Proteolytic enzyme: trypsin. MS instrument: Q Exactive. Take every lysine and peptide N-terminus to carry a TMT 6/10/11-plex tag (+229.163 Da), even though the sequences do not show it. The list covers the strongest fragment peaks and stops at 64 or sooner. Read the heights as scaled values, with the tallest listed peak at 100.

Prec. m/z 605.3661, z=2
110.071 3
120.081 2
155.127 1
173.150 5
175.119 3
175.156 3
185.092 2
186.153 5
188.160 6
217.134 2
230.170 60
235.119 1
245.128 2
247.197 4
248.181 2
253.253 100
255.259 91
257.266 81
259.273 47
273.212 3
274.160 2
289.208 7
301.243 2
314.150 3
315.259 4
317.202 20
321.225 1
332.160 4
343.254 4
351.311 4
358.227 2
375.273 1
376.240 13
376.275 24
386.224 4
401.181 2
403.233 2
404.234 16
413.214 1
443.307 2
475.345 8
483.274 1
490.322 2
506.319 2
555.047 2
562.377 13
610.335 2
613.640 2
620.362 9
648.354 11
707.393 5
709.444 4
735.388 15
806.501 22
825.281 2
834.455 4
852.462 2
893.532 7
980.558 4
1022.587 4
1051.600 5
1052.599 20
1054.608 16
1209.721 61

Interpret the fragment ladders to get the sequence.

The neutral mass of the precursor (m/z 605.3661, 2+) is 1208.718 Da.

The y ions, taken from the C-terminus, build up from water plus a proton (19.018):
y1 376.275: +357.257 = K(+229.16)
y2 475.345: +99.070 = V
y3 562.377: +87.032 = S
y4 709.444: +147.067 = F
y5 806.501: +97.057 = P
y6 893.532: +87.031 = S
The whole peptide (MH+) lies 316.19 above the last y ion, matching S with the terminal +229.16

b ladder as read from the N-terminus, with a proton (1.007) as the base:
b1 317.202: +316.195 = S with the terminal +229.16
b2 404.234: +87.032 = S
b4 648.354: +244.120 = a gap that may be F + P, or L/I + M (this step gives no order)
b5 735.388: +87.034 = S
b6 834.455: +99.067 = V
Beyond the last b ion, up to the whole peptide (MH+, less water): 357.26 = K(+229.16)

The sequence assigned to this spectrum is SSPFSVK, and its computed mass is 1208.717 Da.

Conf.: near certain, 99%
Peak annotations: {"immonium F": 120.081, "whole tag": 230.170, "a_1+": 289.208, "SPF-H2O internal": 314.150, "b_1+": 317.202, "SPF internal": 332.160, "a_2+": 376.240, "y_1+": 376.275, "b_2-H2O+": 386.224, "b_2+": 404.234, "y_2+": 475.345, "b_3-H2O+": 483.274, "y_3+": 562.377, "a_4+": 620.362, "b_4+": 648.354, "a_5+": 707.393, "y_4+": 709.444, "b_5+": 735.388, "y_5+": 806.501, "b_6+": 834.455, "y_6+": 893.532, "precursor+": 1209.721}